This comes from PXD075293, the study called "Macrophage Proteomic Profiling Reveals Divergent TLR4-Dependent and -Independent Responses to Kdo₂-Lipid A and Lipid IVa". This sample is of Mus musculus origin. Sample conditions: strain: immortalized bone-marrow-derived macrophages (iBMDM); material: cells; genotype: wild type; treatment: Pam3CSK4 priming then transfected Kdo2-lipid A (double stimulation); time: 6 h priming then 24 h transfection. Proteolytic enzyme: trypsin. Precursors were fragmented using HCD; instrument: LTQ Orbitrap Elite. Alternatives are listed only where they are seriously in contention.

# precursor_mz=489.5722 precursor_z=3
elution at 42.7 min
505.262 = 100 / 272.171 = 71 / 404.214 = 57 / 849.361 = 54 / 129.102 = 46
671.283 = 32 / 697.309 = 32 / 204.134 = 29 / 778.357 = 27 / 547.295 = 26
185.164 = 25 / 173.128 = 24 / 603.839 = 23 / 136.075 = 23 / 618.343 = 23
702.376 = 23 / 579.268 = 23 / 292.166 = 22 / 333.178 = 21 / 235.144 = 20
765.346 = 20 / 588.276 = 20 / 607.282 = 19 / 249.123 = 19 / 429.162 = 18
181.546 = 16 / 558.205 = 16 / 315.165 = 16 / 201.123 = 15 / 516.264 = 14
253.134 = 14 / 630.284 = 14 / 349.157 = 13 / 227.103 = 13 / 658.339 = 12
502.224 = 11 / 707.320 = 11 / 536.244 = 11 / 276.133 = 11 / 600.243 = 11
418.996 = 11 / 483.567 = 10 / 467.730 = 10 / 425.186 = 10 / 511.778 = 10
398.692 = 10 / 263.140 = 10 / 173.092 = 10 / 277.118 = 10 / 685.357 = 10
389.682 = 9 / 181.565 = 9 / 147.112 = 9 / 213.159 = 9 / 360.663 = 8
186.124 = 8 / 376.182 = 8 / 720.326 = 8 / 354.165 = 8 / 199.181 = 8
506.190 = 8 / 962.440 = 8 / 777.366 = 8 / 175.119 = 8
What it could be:
  YKPESDELTAE(cam)K | 55%
  YKPESDELTAEK(cam) | 20%
Neutral mass: 1465.695 Da
Peak labels (top candidate): 147.112 y1; 333.178 y2; 404.214 y3; 505.262 y4; 253.134 y4 2+; 618.343 y5; 588.276 y10 2+; 292.166 b2; 720.326 b6; 360.663 b6 2+; 849.361 b7; 425.186 b7 2+; 962.440 b8; 129.102 y1-H2O; 315.165 y2-H2O; 579.268 y10-H2O 2+; 483.567 precursor-H2O 3+; 429.162 int. PESD; 558.205 int. PESDE; 136.075 immonium Y